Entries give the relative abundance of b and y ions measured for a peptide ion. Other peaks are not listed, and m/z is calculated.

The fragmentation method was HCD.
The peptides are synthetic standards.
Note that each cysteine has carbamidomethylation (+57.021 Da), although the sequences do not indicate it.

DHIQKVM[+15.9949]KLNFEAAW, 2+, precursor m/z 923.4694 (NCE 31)
205.097 13 y1
253.093 100 b2
276.134 11 y2
347.171 2 y3
366.177 50 b3
476.214 5 y4
494.236 17 b4
555.310 2 b9²⁺
612.332 4 b10²⁺
622.331 11 b5
676.855 2 y11²⁺
685.866 9 b11²⁺
721.399 12 b6
750.387 13 b12²⁺
785.906 19 b13²⁺
821.424 17 b14²⁺
850.409 3 y7
865.956 5 y14²⁺
868.435 6 b7
978.504 2 y8
996.530 4 b8
1109.614 3 b9
1125.540 2 y9
1223.656 4 b10

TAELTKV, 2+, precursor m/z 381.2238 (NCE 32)
118.086 13 y1
173.092 100 b2
246.181 83 y2
302.135 15 b3
347.229 52 y3
415.219 10 b4
460.313 28 y4
589.356 43 y5
644.361 2 b6
660.393 23 y6

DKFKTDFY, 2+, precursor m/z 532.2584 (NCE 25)
182.081 65 y1
244.129 33 b2
329.150 27 y2
368.187 5 b6²⁺
391.198 14 b3
441.721 41 b7²⁺
474.745 62 y7²⁺
519.293 9 b4
545.224 5 y4
620.340 5 b5
673.319 23 y5
735.367 22 b6
820.388 100 y6
882.436 50 b7

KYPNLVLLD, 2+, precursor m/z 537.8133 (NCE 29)
134.045 12 y1
247.129 54 y2
292.166 5 b2
308.676 3 b5²⁺
358.211 27 b6²⁺
360.213 8 y3
414.753 14 b7²⁺
459.281 2 y4
471.295 2 b8²⁺
503.261 3 b4
616.345 26 b5
715.414 61 b6
783.461 4 y7
828.498 100 b7
941.582 8 b8

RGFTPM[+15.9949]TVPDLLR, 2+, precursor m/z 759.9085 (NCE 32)
175.119 41 y1
288.203 2 y2
361.198 2 b3
401.287 100 y3
462.246 8 b4
529.289 1 y9²⁺
613.367 9 y5
712.435 21 y6
807.382 2 b7
813.483 3 y7
906.450 14 b8
1057.571 5 y9
1118.530 36 b10
1231.614 2 b11
1344.698 10 b12
1362.709 4 y12

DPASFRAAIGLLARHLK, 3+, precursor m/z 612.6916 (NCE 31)
147.113 100 y1
213.087 31 b2
260.197 38 y2
284.124 23 b3
369.243 23 y6²⁺
397.256 15 y3
408.704 31 b8²⁺
425.785 15 y7²⁺
454.295 31 y8²⁺
493.756 31 b10²⁺
550.298 15 b11²⁺
553.357 8 y4
624.394 69 y5
720.410 23 b14²⁺
733.459 23 y13²⁺
737.478 46 y6
776.975 85 y14²⁺
788.939 77 b15²⁺
812.494 69 y15²⁺
816.400 31 b8
845.481 62 b16²⁺
850.562 8 y7
907.584 38 y8
986.505 31 b10
1020.668 15 y9
1099.589 15 b11

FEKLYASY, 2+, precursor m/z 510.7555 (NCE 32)
182.081 100 y1
269.113 53 y2
277.118 13 b2
340.150 3 y3
503.214 2 y4
518.297 14 b4
681.361 7 b5
744.393 18 y6
752.398 14 b6
839.430 9 b7
873.435 8 y7

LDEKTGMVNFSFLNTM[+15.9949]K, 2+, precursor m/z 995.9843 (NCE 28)
147.113 6 y1
229.118 10 b2
294.148 16 y2
358.161 16 b3
395.196 18 y3
486.256 18 b4
509.239 22 y4
587.304 31 b5
622.323 16 y5
644.325 6 b6
769.391 6 y6
775.365 24 b7
817.407 27 y14²⁺
856.423 27 y7
874.434 27 b8
881.929 100 y15²⁺
939.442 10 y16²⁺
988.477 14 b9
1003.492 16 y8
1117.535 47 y9
1135.545 12 b10
1216.603 29 y10
1222.577 4 b11
1347.644 6 y11
1404.665 31 y12
1505.713 24 y13

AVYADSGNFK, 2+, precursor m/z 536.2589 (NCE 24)
171.113 27 b2
334.176 12 b3
405.213 4 b4
451.206 46 y8²⁺
465.246 3 y4
500.740 3 y9²⁺
520.240 1 b5
552.278 10 y5
667.305 36 y6
738.342 39 y7
901.405 100 y8

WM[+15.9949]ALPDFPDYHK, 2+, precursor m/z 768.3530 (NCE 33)
147.113 6 y1
284.172 17 y2
334.122 61 b2
405.159 90 b3
447.235 21 y3
509.735 3 y8²⁺
518.243 10 b4
562.262 2 y4
659.315 33 y5
806.383 41 y6
921.410 5 y7
1018.463 100 y8
1131.547 10 y9
1202.584 23 y10
1349.620 4 y11

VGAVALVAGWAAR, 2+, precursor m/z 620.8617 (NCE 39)
157.097 44 b2
175.119 24 y1
228.134 100 b3
246.156 5 y2
317.193 6 y3
327.203 9 b4
398.240 12 b5
503.272 6 y4
511.324 7 b6
560.294 37 y5
631.331 61 y6
730.399 61 y7
843.484 46 y8
914.521 66 y9
1013.589 9 y10
1084.626 3 y11
1141.648 7 y12